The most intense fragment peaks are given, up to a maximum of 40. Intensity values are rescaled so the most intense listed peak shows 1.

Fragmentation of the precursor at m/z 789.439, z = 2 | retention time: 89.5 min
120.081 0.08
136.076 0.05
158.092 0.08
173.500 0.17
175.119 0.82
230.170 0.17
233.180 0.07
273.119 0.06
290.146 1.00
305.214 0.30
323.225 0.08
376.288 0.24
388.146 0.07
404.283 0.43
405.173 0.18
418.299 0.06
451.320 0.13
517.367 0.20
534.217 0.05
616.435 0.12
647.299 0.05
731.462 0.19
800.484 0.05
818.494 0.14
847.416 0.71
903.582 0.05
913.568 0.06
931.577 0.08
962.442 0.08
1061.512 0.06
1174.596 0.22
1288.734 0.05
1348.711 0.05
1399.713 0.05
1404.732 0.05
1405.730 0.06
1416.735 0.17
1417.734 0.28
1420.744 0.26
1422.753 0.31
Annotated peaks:
ion	m/z
y1 +R	175.119
y2 +D	290.146
y3 +D	405.173
y4 +E	534.217
y5 +L	647.299
y7 +SL	847.416
y8 +D	962.442
y9 +V	1061.512
y10 +L	1174.596
b1 +(tmtpro)-V	404.283
b2 +L	517.367
b3 +V	616.435
b4 +D	731.462
b5 +S	818.494
b6 +L	931.577
b9 +LED	1288.734
y1-NH3	158.092
y2-NH3	273.119
y3-NH3	388.146
b5-H2O	800.484
b6-H2O	913.568
a1	376.288
a6	903.582
cleaved tag	305.214
Shortlist:
1) (tmtpro)-VLVDSLLEDDR [high]
Mods: a TMTpro tag on the N-terminus
Protein: Nucleoporin 205 (Nup205, A0A8I5ZJ67)
Residues: 1565-1575
Protein's organism: Rattus norvegicus
Residues whose order the peaks leave open: none

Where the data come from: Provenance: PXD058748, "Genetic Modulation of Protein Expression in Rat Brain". Taxon: Rattus norvegicus. Experimental condition: material: whole brain. Digestion enzyme: trypsin. Fragmentation: HCD; instrument: Orbitrap Fusion.